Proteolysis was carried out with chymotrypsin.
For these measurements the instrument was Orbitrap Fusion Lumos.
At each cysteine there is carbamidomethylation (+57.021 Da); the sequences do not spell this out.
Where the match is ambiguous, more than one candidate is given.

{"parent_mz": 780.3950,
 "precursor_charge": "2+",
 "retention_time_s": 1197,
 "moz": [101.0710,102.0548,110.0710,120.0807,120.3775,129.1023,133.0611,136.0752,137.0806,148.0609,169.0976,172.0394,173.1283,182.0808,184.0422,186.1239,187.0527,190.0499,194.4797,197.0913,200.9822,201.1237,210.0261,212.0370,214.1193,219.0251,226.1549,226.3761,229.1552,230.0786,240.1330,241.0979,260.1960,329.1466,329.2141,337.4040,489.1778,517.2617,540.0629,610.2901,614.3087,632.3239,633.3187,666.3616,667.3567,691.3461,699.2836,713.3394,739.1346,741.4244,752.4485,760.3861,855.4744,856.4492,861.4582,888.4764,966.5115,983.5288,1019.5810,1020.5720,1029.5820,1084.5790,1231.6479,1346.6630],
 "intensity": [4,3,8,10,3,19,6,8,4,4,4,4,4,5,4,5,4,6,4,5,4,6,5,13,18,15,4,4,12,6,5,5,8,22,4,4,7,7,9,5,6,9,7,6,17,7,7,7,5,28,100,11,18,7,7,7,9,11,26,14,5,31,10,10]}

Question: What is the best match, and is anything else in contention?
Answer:
  VNDFTQNPRVQLE	near certain, 99%

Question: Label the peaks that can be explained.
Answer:
immonium Q: 101.0710
immonium E: 102.0548
immonium F: 120.0807
y1: 148.0609
a2: 186.1239
b2-NH3: 197.0913
b2: 214.1193
b3: 329.1466
y6: 741.4244
y7: 855.4744
y8-NH3: 966.5115
y8: 983.5288
y9: 1084.5790
y10: 1231.6479
y11: 1346.6630

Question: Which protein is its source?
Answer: Ropporin-1A (ROPN1, Q9HAT0), residues 200 to 212.

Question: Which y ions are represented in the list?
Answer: y1, y6, y7, y8, y9, y10 and y11.

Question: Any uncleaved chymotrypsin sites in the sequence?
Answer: Total missed: 2 (after F4 and L12).

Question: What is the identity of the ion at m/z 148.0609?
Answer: That peak, m/z 148.0609, is y1: the last residue (E), charge 1+.